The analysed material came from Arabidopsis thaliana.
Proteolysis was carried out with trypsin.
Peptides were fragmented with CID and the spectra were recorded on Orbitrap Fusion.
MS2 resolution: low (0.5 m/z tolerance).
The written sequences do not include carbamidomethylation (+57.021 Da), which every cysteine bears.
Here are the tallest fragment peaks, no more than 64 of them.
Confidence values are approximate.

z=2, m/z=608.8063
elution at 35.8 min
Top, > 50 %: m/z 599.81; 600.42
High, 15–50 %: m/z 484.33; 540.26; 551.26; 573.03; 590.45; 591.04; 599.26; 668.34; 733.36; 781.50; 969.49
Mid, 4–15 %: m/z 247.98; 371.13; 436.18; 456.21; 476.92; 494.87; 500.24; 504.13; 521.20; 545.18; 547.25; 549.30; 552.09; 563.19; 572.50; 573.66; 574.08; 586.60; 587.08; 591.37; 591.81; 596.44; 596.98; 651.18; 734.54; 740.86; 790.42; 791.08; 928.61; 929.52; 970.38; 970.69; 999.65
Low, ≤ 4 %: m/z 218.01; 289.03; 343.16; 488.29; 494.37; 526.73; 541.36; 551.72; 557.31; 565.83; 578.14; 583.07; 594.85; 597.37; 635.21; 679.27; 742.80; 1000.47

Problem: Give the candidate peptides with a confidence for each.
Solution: GCAFLKYETK (confidence 99%)

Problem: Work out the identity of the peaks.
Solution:
218.01  b2
247.98  y2
289.03  b3
436.18  b4
500.24  y8++
540.26  y4
541.36  y4 13C
549.30  b5
599.81  p-H2O++
668.34  y5
781.50  y6
928.61  y7
929.52  y7 13C
969.49  b8
970.38  b8 13C
999.65  y8
1000.47  y8 13C

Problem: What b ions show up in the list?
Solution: b2, b3, b4, b5 and b8.